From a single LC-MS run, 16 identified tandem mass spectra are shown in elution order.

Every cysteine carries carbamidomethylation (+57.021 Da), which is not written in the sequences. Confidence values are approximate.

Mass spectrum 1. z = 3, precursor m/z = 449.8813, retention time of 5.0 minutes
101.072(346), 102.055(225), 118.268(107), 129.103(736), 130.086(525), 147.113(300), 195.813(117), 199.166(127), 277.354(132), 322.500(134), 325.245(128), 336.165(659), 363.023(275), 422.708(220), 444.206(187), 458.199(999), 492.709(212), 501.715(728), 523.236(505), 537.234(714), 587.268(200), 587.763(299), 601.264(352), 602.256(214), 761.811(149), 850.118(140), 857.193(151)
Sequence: RRNEDEDSAQK
Certainty: 99%
Mods: none
Mass error: +3.4 ppm
Order not shown by the fragments: R1-D5, E6-D7
Marked peaks: 147.113 is y_1; 336.165 is b_5^2+; 458.199 is b_7^2+; 501.715 is b_8^2+; 537.234 is b_9^2+; 601.264 is b_10^2+; 129.103 is y_1-H2O; 130.086 is y_1-NH3; 492.709 is b_8-H2O^2+; 444.206 is p-NH3^3+; 101.072 is Imm-Q; 102.055 is Imm-E

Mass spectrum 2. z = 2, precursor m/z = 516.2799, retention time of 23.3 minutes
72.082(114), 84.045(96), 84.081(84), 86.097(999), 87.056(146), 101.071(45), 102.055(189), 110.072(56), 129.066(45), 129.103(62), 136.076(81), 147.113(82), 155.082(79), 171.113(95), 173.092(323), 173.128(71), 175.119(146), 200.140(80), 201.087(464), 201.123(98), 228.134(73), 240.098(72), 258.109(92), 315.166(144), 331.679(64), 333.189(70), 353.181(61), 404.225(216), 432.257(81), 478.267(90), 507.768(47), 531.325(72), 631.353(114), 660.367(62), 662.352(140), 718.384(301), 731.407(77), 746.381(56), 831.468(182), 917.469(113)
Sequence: AELSNIASAR
Certainty: 99%
Mods: none
Mass error: +4.4 ppm
Order not shown by the fragments: A1-E2, N5-I6, S8-A9
Marked peaks: 175.119 is y_1; 333.189 is y_3; 404.225 is y_4; 631.353 is y_6; 718.384 is y_7; 831.468 is y_8; 201.087 is b_2; 173.092 is a_2; 507.768 is p-NH3^2+; 173.128 is int. LS-CO; 200.140 is int. NI-CO; 201.123 is int. LS; 228.134 is int. NI; 315.166 is int. LSN; 84.045 is Imm-E-H2O; 86.097 is Imm-L/I; 87.056 is Imm-N; 102.055 is Imm-E

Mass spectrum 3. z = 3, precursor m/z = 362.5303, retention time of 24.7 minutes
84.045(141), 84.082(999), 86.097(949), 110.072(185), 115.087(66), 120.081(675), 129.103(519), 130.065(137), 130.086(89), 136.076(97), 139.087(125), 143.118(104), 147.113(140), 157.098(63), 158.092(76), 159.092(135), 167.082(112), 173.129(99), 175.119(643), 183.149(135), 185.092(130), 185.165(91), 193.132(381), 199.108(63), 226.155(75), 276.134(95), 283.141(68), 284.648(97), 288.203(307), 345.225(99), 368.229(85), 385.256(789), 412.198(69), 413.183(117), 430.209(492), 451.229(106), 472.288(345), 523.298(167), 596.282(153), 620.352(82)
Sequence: KWDPSSPIR
Certainty: 99%
Mods: none
Mass error: +2.3 ppm
Order not shown by the fragments: K1-W2, P4-S5
Marked peaks: 175.119 is y_1; 288.203 is y_2; 385.256 is y_3; 193.132 is y_3^2+; 472.288 is y_4; 158.092 is b_2^2+; 430.209 is b_3; 368.229 is y_3-NH3; 412.198 is b_3-H2O; 413.183 is b_3-NH3; 596.282 is b_5-H2O; 157.098 is int. PS-CO; 167.082 is int. PS-H2O; 185.092 is int. PS; 84.082 is Imm-K-NH3; 86.097 is Imm-L/I; 159.092 is Imm-W

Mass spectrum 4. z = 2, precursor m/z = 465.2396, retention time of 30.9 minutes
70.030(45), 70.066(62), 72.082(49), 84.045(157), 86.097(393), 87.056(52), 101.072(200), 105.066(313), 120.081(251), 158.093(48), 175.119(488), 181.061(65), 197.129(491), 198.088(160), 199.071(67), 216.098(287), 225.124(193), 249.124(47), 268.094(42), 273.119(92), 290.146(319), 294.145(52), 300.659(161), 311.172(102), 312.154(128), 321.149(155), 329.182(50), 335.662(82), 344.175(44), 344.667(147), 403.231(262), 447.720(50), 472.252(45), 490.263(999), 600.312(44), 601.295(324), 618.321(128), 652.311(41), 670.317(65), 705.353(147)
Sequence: (pyro)-QLSQSLDR
Certainty: 99%
Mods: cyclisation to pyroglutamate on the N-terminus
Mass error: +3.5 ppm
Order not shown by the fragments: Q1-L2
Marked peaks: 175.119 is y_1; 290.146 is y_2; 403.231 is y_3; 490.263 is y_4; 618.321 is y_5; 705.353 is y_6; 225.124 is b_2; 312.154 is b_3; 158.093 is y_1-NH3; 273.119 is y_2-NH3; 472.252 is y_4-H2O; 600.312 is y_5-H2O; 601.295 is y_5-NH3; 300.659 is y_5-H2O^2+; 344.175 is y_6-H2O^2+; 344.667 is y_6-NH3^2+; 294.145 is b_3-H2O; 84.045 is a_1; 197.129 is a_2; 198.088 is int. SQ-H2O; 216.098 is int. SQ; 311.172 is int. LSQ-H2O; 329.182 is int. LSQ; 86.097 is Imm-L/I; 101.072 is Imm-Q

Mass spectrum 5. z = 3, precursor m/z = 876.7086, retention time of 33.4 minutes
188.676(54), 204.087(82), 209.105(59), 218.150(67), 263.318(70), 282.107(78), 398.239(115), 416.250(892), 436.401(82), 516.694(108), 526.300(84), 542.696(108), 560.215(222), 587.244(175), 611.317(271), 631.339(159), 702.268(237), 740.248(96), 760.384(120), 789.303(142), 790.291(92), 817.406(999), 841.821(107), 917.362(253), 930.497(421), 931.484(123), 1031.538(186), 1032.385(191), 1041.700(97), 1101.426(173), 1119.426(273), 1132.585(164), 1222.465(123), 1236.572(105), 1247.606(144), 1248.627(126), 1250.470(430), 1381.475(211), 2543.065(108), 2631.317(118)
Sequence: RAEDDDSQDSMMDTTIGESQPTAK
Certainty: 99%
Mods: none
Mass error: +2.9 ppm
Order not shown by the fragments: R1-D5, S19-Q20, P21-T22, A23-K24
Marked peaks: 218.150 is y_2; 416.250 is y_4; 631.339 is y_6; 760.384 is y_7; 817.406 is y_8; 930.497 is y_9; 1031.538 is y_10; 1132.585 is y_11; 1247.606 is y_12; 587.244 is b_5; 702.268 is b_6; 789.303 is b_7; 917.362 is b_8; 1032.385 is b_9; 516.694 is b_9^2+; 1119.426 is b_10; 560.215 is b_10^2+; 1250.470 is b_11; 398.239 is y_4-H2O; 526.300 is y_5-H2O; 1101.426 is b_10-H2O; 740.248 is b_13-NH3^2+; 790.291 is b_14-H2O^2+; 1222.465 is a_11

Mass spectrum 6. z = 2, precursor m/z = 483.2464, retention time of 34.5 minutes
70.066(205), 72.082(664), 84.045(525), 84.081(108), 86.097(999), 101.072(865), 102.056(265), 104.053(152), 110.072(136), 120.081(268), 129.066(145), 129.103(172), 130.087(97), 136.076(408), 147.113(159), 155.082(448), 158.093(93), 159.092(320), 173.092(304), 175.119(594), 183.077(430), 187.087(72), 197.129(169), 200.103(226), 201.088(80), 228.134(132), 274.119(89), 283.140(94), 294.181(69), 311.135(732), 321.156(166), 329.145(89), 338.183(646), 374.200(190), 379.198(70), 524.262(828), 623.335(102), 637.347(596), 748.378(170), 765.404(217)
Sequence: EAQLWYR
Certainty: 99%
Mods: none
Mass error: +1.6 ppm
Order not shown by the fragments: E1-A2
Marked peaks: 175.119 is y_1; 338.183 is y_2; 524.262 is y_3; 637.347 is y_4; 765.404 is y_5; 201.088 is b_2; 329.145 is b_3; 158.093 is y_1-NH3; 321.156 is y_2-NH3; 748.378 is y_5-NH3; 183.077 is b_2-H2O; 311.135 is b_3-H2O; 102.056 is a_1; 173.092 is a_2; 200.103 is int. AQ; 84.045 is Imm-E-H2O; 86.097 is Imm-L/I; 101.072 is Imm-Q; 136.076 is Imm-Y; 159.092 is Imm-W

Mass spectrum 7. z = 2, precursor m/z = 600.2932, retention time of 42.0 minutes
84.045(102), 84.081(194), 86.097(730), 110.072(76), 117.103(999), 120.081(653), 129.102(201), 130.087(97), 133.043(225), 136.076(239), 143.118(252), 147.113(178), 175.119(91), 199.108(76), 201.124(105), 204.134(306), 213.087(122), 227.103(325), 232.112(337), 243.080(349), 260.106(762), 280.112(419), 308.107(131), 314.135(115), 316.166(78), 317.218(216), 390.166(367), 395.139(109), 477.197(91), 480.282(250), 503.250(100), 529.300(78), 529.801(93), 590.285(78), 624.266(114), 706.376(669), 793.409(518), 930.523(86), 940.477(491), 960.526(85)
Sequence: VCFSPEYLGK
Certainty: 99%
Mods: only the fixed ones
Mass error: +2.2 ppm
Order not shown by the fragments: V1-C2, P5-E6
Marked peaks: 147.113 is y_1; 204.134 is y_2; 317.218 is y_3; 480.282 is y_4; 706.376 is y_6; 793.409 is y_7; 940.477 is y_8; 260.106 is b_2; 129.102 is y_1-H2O; 130.087 is y_1-NH3; 232.112 is a_2; 199.108 is int. PE-CO; 227.103 is int. PE; 280.112 is int. CF-CO; 308.107 is int. CF; 314.135 is int. SPE; 390.166 is int. PEY; 395.139 is int. CFS; 477.197 is int. SPEY; 503.250 is int. PEYL; 84.045 is Imm-E-H2O; 84.081 is Imm-K-NH3; 86.097 is Imm-L/I; 120.081 is Imm-F; 133.043 is Imm-C(cam); 136.076 is Imm-Y

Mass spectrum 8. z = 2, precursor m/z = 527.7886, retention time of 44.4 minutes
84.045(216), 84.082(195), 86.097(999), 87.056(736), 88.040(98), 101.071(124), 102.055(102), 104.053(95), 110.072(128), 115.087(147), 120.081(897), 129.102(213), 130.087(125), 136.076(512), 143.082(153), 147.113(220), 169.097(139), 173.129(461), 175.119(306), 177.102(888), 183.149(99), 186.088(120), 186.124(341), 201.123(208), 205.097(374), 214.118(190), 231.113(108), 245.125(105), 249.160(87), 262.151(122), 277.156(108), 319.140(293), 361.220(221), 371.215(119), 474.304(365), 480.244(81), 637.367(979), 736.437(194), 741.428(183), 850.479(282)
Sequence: GFNVYIVSR
Certainty: 99%
Mods: none
Mass error: +1.8 ppm
Order not shown by the fragments: G1-F2
Marked peaks: 175.119 is y_1; 262.151 is y_2; 361.220 is y_3; 474.304 is y_4; 637.367 is y_5; 736.437 is y_6; 850.479 is y_7; 205.097 is b_2; 319.140 is b_3; 245.125 is y_2-NH3; 177.102 is a_2; 186.124 is int. NV-CO; 214.118 is int. NV; 249.160 is int. YI-CO; 277.156 is int. YI; 86.097 is Imm-L/I; 87.056 is Imm-N; 120.081 is Imm-F; 136.076 is Imm-Y

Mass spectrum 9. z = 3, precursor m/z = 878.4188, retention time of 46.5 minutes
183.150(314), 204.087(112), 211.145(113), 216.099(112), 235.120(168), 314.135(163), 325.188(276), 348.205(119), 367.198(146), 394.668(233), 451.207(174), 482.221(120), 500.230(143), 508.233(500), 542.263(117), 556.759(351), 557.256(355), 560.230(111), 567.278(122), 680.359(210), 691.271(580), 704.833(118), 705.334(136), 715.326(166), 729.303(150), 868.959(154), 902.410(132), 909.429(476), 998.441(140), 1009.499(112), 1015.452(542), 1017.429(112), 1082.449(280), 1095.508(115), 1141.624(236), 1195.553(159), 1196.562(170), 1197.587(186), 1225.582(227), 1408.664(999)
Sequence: GGHHGNMPINPLPDTSVGGDIAEYGK
Certainty: 90%
Mods: none
Mass error: +0.2 ppm
Order not shown by the fragments: G1-N6, P13-D14, T15-V17, G18-D20, A22-E23, Y24-K26
Marked peaks: 367.198 is y_3; 567.278 is y_5; 680.359 is y_6; 909.429 is y_9; 1196.562 is y_12; 1408.664 is y_14; 704.833 is y_14^2+; 560.230 is b_6; 691.271 is b_7; 394.668 is b_8^2+; 451.207 is b_9^2+; 1015.452 is b_10; 508.233 is b_10^2+; 556.759 is b_11^2+; 1225.582 is b_12; 998.441 is b_10-NH3; 1197.587 is a_12; 183.150 is int. PI-CO; 211.145 is int. PI; 314.135 is int. PDT; 325.188 is int. PIN; 557.256 is int. PDTSVG; 705.334 is y_14^2+ M+1

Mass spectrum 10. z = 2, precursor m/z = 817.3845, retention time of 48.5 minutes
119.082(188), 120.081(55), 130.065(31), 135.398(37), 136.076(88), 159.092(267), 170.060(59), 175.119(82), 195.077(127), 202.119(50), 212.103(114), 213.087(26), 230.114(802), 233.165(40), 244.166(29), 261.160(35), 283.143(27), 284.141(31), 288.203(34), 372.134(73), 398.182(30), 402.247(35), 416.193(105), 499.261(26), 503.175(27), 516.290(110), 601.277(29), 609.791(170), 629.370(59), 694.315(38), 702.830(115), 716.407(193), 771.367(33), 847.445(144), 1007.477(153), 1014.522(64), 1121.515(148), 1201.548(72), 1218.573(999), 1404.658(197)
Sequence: TQWPNCMSINNIR
Certainty: 99%
Mods: only the fixed ones
Mass error: +2.7 ppm
Order not shown by the fragments: T1-Q2
Marked peaks: 175.119 is y_1; 288.203 is y_2; 402.247 is y_3; 516.290 is y_4; 629.370 is y_5; 716.407 is y_6; 847.445 is y_7; 1007.477 is y_8; 1121.515 is y_9; 1218.573 is y_10; 609.791 is y_10^2+; 1404.658 is y_11; 702.830 is y_11^2+; 230.114 is b_2; 416.193 is b_3; 499.261 is y_4-NH3; 1201.548 is y_10-NH3; 601.277 is y_10-NH3^2+; 694.315 is y_11-NH3^2+; 212.103 is b_2-H2O; 213.087 is b_2-NH3; 398.182 is b_3-H2O; 202.119 is a_2; 284.141 is int. WP; 372.134 is int. PNC; 503.175 is int. PNCM; 159.092 is Imm-W

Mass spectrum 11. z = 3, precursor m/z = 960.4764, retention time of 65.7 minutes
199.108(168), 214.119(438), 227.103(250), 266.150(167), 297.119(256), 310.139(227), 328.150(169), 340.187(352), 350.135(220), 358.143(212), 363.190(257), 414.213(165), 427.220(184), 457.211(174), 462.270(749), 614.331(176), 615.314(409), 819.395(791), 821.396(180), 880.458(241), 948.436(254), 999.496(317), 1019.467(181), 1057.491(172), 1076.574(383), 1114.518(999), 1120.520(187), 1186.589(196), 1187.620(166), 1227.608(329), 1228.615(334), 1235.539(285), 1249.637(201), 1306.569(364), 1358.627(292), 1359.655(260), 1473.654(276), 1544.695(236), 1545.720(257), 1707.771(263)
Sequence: QFPELPPAPVPTEVAADTAEPMEVSEK
Certainty: 90%
Mods: none
Mass error: +4.4 ppm
Order not shown by the fragments: Q1-L5, P6-A8, P9-V10, P11-A15, P21-V24, S25-K27
Marked peaks: 363.190 is y_3; 819.395 is y_7; 948.436 is y_8; 1019.467 is y_9; 1120.520 is y_10; 1235.539 is y_11; 1306.569 is y_12; 615.314 is b_5; 880.458 is b_8; 1076.574 is b_10; 266.150 is int. PPA; 310.139 is int. PTE-H2O; 328.150 is int. PTE; 340.187 is int. PEL; 358.143 is int. EPM; 427.220 is int. VPTE; 457.211 is int. PMEV; 462.270 is int. PPAPV
Likely interfering peptide: NVYADMLGEENAYLYR (2+, m/z 960.95): 214.119 is b_2; 614.331 is y_4; 1057.491 is y_8; 1114.518 is y_9; 1227.608 is y_10; 1544.695 is y_13; 1707.771 is y_14

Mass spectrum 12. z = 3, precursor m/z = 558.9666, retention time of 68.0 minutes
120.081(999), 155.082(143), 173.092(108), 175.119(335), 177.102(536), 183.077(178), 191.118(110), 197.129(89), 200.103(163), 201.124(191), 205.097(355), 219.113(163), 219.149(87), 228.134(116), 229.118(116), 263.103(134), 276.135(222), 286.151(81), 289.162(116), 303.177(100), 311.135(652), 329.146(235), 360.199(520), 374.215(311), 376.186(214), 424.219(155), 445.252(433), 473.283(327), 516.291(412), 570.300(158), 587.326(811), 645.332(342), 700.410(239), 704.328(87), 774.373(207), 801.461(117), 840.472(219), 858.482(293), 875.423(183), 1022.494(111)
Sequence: EAQLFDIGTLNLANR
Certainty: 99%
Mods: none
Mass error: +2.6 ppm
Order not shown by the fragments: E1-Q3, L4-D6
Marked peaks: 175.119 is y_1; 289.162 is y_2; 360.199 is y_3; 473.283 is y_4; 587.326 is y_5; 700.410 is y_6; 801.461 is y_7; 858.482 is y_8; 329.146 is b_3; 704.328 is b_6; 570.300 is y_5-NH3; 840.472 is y_8-H2O; 183.077 is b_2-H2O; 311.135 is b_3-H2O; 424.219 is b_4-H2O; 173.092 is a_2; 200.103 is int. AQ; 201.124 is int. DI-CO; 228.134 is int. LN; 229.118 is int. DI; 263.103 is int. FD; 376.186 is int. LFD; 120.081 is Imm-F

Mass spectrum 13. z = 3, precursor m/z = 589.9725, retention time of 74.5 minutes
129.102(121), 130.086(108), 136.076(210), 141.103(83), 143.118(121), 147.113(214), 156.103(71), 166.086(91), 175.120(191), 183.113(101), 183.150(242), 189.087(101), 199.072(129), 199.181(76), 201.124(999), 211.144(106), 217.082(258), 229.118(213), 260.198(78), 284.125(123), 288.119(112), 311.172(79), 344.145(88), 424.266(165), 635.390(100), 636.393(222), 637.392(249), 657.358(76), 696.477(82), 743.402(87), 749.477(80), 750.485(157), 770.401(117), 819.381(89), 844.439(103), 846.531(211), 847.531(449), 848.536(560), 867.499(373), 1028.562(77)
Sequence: DLSEAFTHPIYSFLK
Certainty: 90%
Mods: none
Mass error: +4.4 ppm
Order not shown by the fragments: D1-L2, S3-H8, P9-I10, Y11-F13
Marked peaks: 147.113 is y_1; 260.198 is y_2; 657.358 is y_5; 867.499 is y_7; 770.401 is y_13^2+; 229.118 is b_2; 129.102 is y_1-H2O; 130.086 is y_1-NH3; 201.124 is a_2; 288.119 is int. SEA; 136.076 is Imm-Y

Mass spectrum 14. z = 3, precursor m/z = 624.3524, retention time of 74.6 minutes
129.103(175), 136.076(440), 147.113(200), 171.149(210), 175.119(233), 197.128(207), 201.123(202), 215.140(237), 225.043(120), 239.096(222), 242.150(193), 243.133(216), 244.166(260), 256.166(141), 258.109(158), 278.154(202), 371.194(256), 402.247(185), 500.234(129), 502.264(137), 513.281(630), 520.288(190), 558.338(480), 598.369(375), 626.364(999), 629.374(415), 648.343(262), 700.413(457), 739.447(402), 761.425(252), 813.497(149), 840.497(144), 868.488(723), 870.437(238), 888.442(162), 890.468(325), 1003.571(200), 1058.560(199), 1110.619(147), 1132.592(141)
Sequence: REVQLLELEIQEIMK
Certainty: 99%
Mods: none
Mass error: +6.4 ppm
Order not shown by the fragments: R1-Q4, E12-I13
Marked peaks: 147.113 is y_1; 278.154 is y_2; 520.288 is y_4; 648.343 is y_5; 761.425 is y_6; 890.468 is y_7; 1132.592 is y_9; 513.281 is b_4; 626.364 is b_5; 739.447 is b_6; 868.488 is b_7; 1110.619 is b_9; 129.103 is y_1-H2O; 598.369 is a_5; 840.497 is a_7; 215.140 is int. LE-CO; 242.150 is int. QL; 243.133 is int. LE; 258.109 is int. QE; 371.194 is int. EIQ; 500.234 is int. EIQE

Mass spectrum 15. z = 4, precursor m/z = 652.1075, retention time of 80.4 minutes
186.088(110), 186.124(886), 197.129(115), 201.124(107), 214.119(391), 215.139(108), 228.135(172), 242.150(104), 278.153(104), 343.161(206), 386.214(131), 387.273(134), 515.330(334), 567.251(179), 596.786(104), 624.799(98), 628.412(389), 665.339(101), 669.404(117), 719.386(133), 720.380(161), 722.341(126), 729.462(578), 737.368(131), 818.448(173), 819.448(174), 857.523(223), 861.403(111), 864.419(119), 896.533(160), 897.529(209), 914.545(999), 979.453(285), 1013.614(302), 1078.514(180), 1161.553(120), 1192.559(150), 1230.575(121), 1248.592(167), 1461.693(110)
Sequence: NVDGSAVHPTVDVTSLVGQTLQLVR
Certainty: 90%
Mods: none
Mass error: +5.3 ppm
Order not shown by the fragments: N1-V2, D3-D12, V13-L16, L23-R25
Marked peaks: 387.273 is y_3; 515.330 is y_4; 628.412 is y_5; 729.462 is y_6; 857.523 is y_7; 914.545 is y_8; 1013.614 is y_9; 214.119 is b_2; 1192.559 is b_12; 596.786 is b_12^2+; 896.533 is y_8-H2O; 897.529 is y_8-NH3; 1461.693 is b_15-H2O; 186.124 is a_2; 186.088 is int. GQ; 197.129 is int. TL-H2O; 201.124 is int. TV; 215.139 is int. TL; 242.150 is int. LQ

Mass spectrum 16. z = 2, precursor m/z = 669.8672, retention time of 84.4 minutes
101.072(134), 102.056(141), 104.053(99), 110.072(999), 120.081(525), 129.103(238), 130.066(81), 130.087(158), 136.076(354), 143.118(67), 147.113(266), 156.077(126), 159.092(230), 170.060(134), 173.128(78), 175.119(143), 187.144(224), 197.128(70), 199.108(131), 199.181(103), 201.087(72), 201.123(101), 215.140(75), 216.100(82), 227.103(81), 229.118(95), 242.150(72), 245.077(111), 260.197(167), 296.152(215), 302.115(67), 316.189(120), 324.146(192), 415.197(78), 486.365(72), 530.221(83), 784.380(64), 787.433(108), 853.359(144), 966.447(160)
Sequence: HWDLWDILLK
Certainty: 99%
Mods: none
Mass error: +5.0 ppm
Order not shown by the fragments: H1-W2, D3-D6
Marked peaks: 147.113 is y_1; 260.197 is y_2; 486.365 is y_4; 324.146 is b_2; 853.359 is b_6; 966.447 is b_7; 129.103 is y_1-H2O; 130.087 is y_1-NH3; 296.152 is a_2; 201.123 is int. DL-CO; 229.118 is int. DL; 302.115 is int. WD; 415.197 is int. WDL; 530.221 is int. DLWD; 110.072 is Imm-H; 159.092 is Imm-W

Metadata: Proteins were subjected to digestion with trypsin. Fragmentation method: HCD.